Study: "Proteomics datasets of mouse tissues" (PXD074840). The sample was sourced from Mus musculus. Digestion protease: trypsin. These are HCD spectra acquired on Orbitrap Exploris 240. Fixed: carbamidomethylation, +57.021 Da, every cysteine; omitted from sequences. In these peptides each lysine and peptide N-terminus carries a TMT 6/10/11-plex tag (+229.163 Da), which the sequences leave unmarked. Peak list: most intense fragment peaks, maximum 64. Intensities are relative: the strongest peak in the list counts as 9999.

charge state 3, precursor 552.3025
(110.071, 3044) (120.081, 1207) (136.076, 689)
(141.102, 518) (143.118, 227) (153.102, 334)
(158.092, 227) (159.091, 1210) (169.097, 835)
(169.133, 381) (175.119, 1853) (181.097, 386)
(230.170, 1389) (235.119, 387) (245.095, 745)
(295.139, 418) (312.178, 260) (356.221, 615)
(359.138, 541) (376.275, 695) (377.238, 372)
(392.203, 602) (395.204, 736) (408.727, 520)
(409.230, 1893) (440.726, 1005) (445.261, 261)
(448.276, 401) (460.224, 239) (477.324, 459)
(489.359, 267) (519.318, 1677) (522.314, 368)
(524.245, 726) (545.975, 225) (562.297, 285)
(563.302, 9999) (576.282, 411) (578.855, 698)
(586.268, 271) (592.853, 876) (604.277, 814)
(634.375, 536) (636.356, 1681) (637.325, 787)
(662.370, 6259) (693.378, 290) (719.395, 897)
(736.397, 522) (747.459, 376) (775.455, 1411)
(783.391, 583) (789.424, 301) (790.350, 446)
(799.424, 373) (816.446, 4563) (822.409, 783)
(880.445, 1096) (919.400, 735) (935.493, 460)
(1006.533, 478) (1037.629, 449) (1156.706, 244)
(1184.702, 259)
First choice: FADVIPM[Oxidation]NLPHR
Conf.: 99%
Elemental formula: C72[13C]4H120N19[15N]O19S
Backbone bonds with an ion: 11 of 11
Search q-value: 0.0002
Identified fragments: 110.071: imm(H), 120.081: imm(F), 158.092: y1-NH3, 175.119: y1, 230.170: tag ion, 235.119: int(PH), 245.095: int(PM[Oxidation]), 312.178: y2, 359.138: int(PM[Oxidation]N), 377.238: b1, 392.203: y6²⁺, 408.727: y7-CH4SO²⁺, 409.230: y3, 440.726: y7²⁺, 448.276: b2, 522.314: y4, 563.302: b3, 634.375: a4, 636.356: y5, 662.370: b4, 719.395: y6-CH4SO, 747.459: a5, 775.455: b5, 783.391: y6, 816.446: y7-CH4SO, 880.445: y7
Probably mixed in: DDGSWEVIEGYR (3+), giving 395.204: y3, 460.224: b2, 524.245: y4, 604.277: b4, 637.325: y5, 736.397: y6, 790.350: b5, 919.400: b6